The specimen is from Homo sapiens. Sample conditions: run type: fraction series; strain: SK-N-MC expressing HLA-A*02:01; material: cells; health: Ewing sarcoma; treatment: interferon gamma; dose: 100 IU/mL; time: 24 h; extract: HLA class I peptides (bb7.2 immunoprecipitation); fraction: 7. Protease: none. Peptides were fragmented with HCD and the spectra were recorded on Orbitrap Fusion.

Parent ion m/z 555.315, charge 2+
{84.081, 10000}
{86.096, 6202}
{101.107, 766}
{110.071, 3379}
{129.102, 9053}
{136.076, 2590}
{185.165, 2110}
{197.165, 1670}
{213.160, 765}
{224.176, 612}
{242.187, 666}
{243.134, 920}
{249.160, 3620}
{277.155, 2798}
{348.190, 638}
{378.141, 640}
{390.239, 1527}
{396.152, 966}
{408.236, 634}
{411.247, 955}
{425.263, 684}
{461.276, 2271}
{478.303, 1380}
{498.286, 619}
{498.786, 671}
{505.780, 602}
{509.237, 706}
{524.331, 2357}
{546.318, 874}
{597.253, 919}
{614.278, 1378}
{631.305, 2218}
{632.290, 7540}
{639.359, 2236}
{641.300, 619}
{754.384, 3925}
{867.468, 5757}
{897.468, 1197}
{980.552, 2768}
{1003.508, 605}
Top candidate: VLEEHLKEI [toss-up, 50%]
Fragment matches:
84.081 → Imm-K-NH3
86.096 → Imm-L/I
101.107 → Imm-K
110.071 → Imm-H
185.165 → a2
213.160 → b2
243.134 → y2-H2O
505.780 → y8++
546.318 → precursor-H2O++
897.468 → y7
Likely also present: KLIDDVHRL, 2+, precursor 554.83. Ions: b2 242.187, y3 425.263, y4 524.331, y5 639.359, y6 754.384, y7 867.468, y8 980.552